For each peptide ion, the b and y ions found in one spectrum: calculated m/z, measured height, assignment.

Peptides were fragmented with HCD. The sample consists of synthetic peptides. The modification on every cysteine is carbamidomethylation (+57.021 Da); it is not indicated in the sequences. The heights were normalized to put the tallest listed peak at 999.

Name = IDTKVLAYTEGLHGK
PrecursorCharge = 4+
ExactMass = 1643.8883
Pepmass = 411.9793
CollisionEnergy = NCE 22
204.134 40 <y2> | 229.118 80 <b2> | 256.153 30 <y5^2> | 302.156 30 <y8^3> | 320.674 20 <y6^2> | 335.710 20 <b6^2> | 341.193 40 <y3> | 363.529 10 <y10^3> |
371.198 160 <y7^2> | 439.250 20 <y12^3> | 452.730 180 <y8^2> | 454.277 10 <y4> | 458.261 10 <b4> | 472.933 350 <y13^3> | 488.248 140 <y9^2> | 503.284 10 <b9^2> |
511.275 999 <y14^3> | 544.790 70 <y10^2> | 557.329 70 <b5> | 594.325 80 <y11^2> | 640.341 140 <y6> | 658.372 30 <y12^2> | 670.413 20 <b6> | 741.389 150 <y7> |
904.452 30 <y8> | 975.489 20 <y9>

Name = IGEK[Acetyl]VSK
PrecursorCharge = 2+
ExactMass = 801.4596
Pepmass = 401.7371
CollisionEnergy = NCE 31
147.113 60 <y1> | 171.113 110 <b2> | 234.145 200 <y2> | 300.155 70 <b3> | 333.213 180 <y3> | 470.261 20 <b4> | 503.319 160 <y4> | 632.361 120 <y5> |
689.383 999 <y6>

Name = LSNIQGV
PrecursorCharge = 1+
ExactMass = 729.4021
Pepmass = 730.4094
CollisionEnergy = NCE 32
118.086 169 <y1> | 175.108 36 <y2> | 201.123 156 <b2> | 303.166 421 <y3> | 315.166 999 <b3> | 416.250 48 <y4> | 428.250 108 <b4> | 556.309 60 <b5>

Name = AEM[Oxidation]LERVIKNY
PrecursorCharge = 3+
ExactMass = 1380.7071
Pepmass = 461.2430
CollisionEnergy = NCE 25
182.081 230 <y1> | 201.087 270 <b2> | 296.124 90 <y2> | 348.122 60 <b3> | 373.679 30 <b6^2> | 396.740 50 <y6^2> | 424.219 90 <y3> | 517.803 310 <y8^2> |
537.303 40 <y4> | 543.802 50 <b9^2> | 591.321 999 <y9^2> | 636.372 20 <y5> | 655.842 370 <y10^2> | 958.503 20 <b8>

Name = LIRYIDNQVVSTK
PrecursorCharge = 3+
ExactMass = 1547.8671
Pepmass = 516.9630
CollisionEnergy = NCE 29
147.113 110 <y1> | 227.175 70 <b2> | 248.160 140 <y2> | 335.193 470 <y3> | 383.277 40 <b3> | 387.729 40 <b6^2> | 434.261 999 <y4> | 444.751 140 <b7^2> |
508.780 220 <b8^2> | 533.329 579 <y5> | 546.340 120 <b4> | 659.424 180 <b5> | 661.388 200 <y6> | 661.857 170 <y11^2> | 718.399 70 <y12^2> | 774.451 250 <b6> |
775.431 220 <y7> | 888.494 210 <b7> | 890.458 40 <y8> | 1016.552 170 <b8>

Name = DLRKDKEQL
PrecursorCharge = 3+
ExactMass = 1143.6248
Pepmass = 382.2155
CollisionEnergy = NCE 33
132.102 999 <y1> | 193.113 51 <b3^2> | 229.118 119 <b2> | 257.161 152 <b4^2> | 314.674 203 <b5^2> | 378.722 390 <b6^2> | 385.219 305 <b3> | 443.243 440 <b7^2> |
458.764 254 <y7^2> | 507.272 220 <b8^2> | 513.314 406 <b4> | 515.306 102 <y8^2> | 628.341 610 <b5> | 756.436 271 <b6> | 885.479 85 <b7>